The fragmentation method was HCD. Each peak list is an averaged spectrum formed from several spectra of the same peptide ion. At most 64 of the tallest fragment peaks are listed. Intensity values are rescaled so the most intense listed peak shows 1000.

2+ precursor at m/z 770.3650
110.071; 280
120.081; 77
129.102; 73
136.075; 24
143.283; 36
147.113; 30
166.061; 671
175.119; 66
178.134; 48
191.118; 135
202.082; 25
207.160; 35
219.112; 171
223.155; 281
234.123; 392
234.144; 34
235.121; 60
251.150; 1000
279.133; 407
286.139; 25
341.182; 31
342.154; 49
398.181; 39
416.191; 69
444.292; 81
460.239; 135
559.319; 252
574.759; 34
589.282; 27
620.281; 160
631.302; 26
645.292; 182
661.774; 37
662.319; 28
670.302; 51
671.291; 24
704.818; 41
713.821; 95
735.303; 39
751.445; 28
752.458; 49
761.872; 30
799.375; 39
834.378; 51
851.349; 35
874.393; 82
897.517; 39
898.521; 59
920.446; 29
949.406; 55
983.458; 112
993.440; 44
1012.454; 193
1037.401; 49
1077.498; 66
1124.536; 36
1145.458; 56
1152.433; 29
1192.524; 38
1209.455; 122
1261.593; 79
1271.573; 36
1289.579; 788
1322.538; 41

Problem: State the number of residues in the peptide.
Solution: The peptide has 13 residues.

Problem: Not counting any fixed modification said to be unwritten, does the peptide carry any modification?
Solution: Nope.

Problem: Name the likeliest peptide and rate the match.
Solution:
1. IHPDKDVDGFHPY: 99%

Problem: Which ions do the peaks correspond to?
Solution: 110.071 is Imm-H, 120.081 is Imm-F, 136.075 is Imm-Y, 223.155 is a2, 235.121 is internal HP, 251.150 is b2, 279.133 is y2, 341.182 is internal PDK, 342.154 is internal GFH, 398.181 is y3-H2O, 416.191 is y3, 620.281 is y5, 631.302 is b11 2+, 645.292 is y11 2+, 670.302 is internal PDKDVD, 704.818 is y12-H2O 2+, 713.821 is y12 2+, 735.303 is y6, 834.378 is y7, 920.446 is b8, 949.406 is y8, 1077.498 is y9, 1124.536 is b10, 1192.524 is y10, 1261.593 is b11, 1271.573 is y11-H2O, 1289.579 is y11